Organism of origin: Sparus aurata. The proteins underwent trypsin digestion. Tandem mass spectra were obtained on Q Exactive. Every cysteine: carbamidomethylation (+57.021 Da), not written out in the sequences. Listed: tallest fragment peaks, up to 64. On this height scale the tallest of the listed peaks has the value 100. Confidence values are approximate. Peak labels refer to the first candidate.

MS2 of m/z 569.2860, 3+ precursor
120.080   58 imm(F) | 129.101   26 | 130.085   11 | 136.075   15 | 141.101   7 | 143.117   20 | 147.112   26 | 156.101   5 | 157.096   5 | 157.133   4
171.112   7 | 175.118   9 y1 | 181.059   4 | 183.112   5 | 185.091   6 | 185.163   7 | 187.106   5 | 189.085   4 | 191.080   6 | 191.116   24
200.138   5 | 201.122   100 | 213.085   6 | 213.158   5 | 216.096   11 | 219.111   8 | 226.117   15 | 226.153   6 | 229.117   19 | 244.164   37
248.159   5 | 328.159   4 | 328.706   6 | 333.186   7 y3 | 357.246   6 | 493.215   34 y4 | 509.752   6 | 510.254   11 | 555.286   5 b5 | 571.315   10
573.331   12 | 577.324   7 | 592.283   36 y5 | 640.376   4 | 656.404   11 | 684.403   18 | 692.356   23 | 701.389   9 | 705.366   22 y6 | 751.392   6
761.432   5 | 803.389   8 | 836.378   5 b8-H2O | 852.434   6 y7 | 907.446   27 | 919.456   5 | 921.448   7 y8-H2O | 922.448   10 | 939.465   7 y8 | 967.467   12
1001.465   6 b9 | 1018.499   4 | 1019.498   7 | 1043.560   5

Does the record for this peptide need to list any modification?
No modifications to list.

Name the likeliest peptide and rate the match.
NSKPQPDSFLVCASR, 90%

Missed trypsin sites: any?
The peptide contains none.